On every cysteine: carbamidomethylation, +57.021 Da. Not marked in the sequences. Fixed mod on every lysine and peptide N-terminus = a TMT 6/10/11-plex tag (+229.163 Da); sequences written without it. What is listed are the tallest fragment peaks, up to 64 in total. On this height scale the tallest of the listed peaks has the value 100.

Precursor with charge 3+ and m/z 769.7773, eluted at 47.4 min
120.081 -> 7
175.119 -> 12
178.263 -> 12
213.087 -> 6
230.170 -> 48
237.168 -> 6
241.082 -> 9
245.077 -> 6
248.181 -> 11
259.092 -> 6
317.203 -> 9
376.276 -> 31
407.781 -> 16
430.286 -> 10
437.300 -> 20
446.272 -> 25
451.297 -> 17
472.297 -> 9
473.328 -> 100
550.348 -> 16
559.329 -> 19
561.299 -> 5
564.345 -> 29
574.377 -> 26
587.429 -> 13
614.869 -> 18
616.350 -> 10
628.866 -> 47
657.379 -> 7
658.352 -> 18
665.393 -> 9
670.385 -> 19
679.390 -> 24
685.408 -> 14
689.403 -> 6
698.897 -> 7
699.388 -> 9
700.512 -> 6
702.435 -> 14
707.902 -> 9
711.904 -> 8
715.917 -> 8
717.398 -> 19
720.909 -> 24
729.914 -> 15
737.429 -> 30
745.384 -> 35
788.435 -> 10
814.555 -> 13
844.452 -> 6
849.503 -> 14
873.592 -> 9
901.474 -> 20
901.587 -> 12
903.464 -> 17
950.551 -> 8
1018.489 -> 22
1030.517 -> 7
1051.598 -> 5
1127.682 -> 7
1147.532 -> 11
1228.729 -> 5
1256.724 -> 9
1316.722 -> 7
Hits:
  KLNSPEETTFQTPK 0.99
Molecular formula: C95[13C]12H174N21[15N]3O31 | Precursor mass error: +0.4 ppm | Intensity explained: 55% | Protein match: Nucleoporin NDC1 (Ndc1, A0A8C2N207) | Position in protein: 506-519 | Species: Cricetulus griseus | Order not fixed by the main ion series: P5-E6
Assigned peaks: [(473.328, "y2"), (230.170, "whole tag"), (628.866, "b7^2"), (376.276, "y1"), (564.345, "b6^2"), (574.377, "y3"), (720.909, "b9-18^2"), (679.390, "b8^2"), (670.385, "b8-18^2"), (451.297, "b4^2"), (407.781, "b3^2"), (729.914, "b9^2"), (685.408, "y4-17"), (849.503, "y5"), (702.435, "y4"), (587.429, "b1"), (814.555, "b3"), (901.587, "b4"), (1256.724, "b7"), (873.592, "a4"), (241.082, "internal EE-18"), (950.551, "y6"), (120.081, "immonium F"), (1127.682, "b6"), (237.168, "y2^2"), (259.092, "internal EE"), (700.512, "b2"), (1051.598, "y7"), (1228.729, "a7")]
Probable co-eluting peptide: SIEGTADDEEEGVSPDSAIR, charge 3, m/z 769.37; its peaks: y1 175.119, b2 430.286, y4 446.272, b3 559.329, y5 561.299, b4 616.350, y6 658.352, b5 717.398, y7 745.384, b6 788.435, y8 844.452, y9 901.474, b7 903.464, b8 1018.489, y10 1030.517, b9 1147.532

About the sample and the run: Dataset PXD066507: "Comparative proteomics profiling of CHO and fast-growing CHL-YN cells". The sample derives from Cricetulus griseus. Recorded for this sample: tmt channels: CHO-K1-IgG cells, CHL-YN-IgG cells, lung tissue (triplicates); fraction: 12. For digestion, trypsin was used. Run on Orbitrap Fusion Lumos, fragmented with HCD.